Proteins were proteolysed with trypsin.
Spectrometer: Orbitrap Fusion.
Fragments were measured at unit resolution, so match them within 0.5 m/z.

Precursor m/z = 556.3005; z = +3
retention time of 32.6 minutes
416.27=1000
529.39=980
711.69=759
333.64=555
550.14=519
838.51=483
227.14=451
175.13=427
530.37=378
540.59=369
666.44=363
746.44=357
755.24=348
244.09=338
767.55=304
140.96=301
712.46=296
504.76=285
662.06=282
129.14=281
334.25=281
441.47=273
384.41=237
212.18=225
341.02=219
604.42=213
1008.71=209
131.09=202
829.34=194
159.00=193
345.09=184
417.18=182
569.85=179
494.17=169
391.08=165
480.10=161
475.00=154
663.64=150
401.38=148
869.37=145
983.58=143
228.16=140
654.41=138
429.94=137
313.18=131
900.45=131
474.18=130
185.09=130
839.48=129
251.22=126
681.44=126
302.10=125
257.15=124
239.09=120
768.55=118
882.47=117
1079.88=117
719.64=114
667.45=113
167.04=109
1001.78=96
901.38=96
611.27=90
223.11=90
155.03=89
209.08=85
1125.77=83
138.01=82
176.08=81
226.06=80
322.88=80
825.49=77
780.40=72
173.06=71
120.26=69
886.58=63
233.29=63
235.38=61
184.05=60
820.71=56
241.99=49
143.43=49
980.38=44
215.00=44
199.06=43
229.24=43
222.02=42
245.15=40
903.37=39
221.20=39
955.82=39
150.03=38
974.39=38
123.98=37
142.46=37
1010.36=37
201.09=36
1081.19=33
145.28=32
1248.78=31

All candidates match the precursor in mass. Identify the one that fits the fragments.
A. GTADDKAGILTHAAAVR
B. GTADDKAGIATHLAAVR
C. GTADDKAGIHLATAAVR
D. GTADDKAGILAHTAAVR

B, GTADDKAGIATHLAAVR.

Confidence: secure
Peak assignments: {"a2": 131.09, "b2": 159.00, "y1": 175.13, "b3-H2O": 212.18, "y2-NH3": 257.15, "y6^2": 333.64, "b4": 345.09, "y7^2": 384.41, "y4": 416.27, "y4+i": 417.18, "y10^2": 504.76, "y5": 529.39, "y5+i": 530.37, "y11^2": 540.59, "b12^2": 569.85, "y12^2": 604.42, "y13^2 or b14^2": 662.06, "y6": 666.44, "y6+i": 667.45, "y14^2": 719.64, "y15^2": 755.24, "y7": 767.55, "y7+i": 768.55, "b9": 829.34, "y8": 838.51, "y8+i": 839.48, "b10-H2O": 882.47, "b10": 900.45, "b10+i": 901.38, "y10": 1008.71}